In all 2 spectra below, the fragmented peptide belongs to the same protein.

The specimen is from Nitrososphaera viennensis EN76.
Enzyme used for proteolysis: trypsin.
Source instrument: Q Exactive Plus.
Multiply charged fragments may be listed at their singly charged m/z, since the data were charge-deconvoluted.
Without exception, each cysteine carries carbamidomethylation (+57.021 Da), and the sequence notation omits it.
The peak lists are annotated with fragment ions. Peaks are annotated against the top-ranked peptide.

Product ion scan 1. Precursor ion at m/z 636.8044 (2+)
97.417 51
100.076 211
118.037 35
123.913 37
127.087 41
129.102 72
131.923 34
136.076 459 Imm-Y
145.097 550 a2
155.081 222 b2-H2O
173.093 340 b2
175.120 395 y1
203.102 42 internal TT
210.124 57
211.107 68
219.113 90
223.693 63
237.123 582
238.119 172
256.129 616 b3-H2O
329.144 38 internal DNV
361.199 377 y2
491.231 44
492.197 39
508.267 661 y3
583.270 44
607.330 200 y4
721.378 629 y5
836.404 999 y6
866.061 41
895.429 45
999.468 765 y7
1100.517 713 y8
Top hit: ATTYDNVFWR, near certain

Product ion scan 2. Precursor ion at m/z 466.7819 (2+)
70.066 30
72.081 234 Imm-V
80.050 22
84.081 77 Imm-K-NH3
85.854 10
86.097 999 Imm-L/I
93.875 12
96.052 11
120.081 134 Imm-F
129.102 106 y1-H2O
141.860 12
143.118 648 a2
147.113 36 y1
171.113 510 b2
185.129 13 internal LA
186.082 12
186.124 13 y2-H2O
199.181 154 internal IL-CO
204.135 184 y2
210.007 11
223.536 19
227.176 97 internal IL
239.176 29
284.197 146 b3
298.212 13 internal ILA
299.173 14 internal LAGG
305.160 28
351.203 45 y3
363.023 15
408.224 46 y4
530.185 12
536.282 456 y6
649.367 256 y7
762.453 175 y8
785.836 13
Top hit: AVILAGGFGK, near certain

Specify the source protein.
Putative nucleotidyl transferase (NVIE_004920, A0A060HN88).

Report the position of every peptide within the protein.
AVILAGGFGK (16-25), ATTYDNVFWR (211-220).

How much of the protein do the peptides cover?
8% of the protein: 20 of 241 residues.